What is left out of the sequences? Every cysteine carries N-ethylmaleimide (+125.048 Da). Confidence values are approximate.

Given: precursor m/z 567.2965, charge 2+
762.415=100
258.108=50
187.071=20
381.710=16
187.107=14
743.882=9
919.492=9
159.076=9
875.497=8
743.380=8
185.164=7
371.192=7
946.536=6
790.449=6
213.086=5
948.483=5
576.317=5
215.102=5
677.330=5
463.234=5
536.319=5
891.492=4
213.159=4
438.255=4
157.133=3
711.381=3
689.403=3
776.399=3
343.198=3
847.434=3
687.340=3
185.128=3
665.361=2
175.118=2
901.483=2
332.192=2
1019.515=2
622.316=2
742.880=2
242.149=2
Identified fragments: y3 +QGK (332.192); y4 +M (463.234); y5 +L (576.317); y6 +L (689.403); y7 +T (790.449); y8 +E (919.492); b2 +DV (215.102); y8-H2O (901.483); a2 (187.107)
Plausible peptides:
  DVETLLMQGK (confidence 0.90)
Chemical formula: C48H84N12O17S
Precursor error: -1.2 ppm
Intensity explained: 15%
Bond coverage: 6 of 9
Observed mass: 1132.578 Da
Residues whose order the peaks leave open: D1-V2, Q8-K10

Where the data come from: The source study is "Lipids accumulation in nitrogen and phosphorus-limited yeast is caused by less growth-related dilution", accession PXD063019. Species in the dataset: Yarrowia lipolytica and Rhodotorula toruloides. Experimental condition: strain: IFO0880; material: cells; method: label-free data-dependent acquisition, Orbitrap Fusion Lumos. enzyme=trypsin. Ion dissociation was performed by HCD.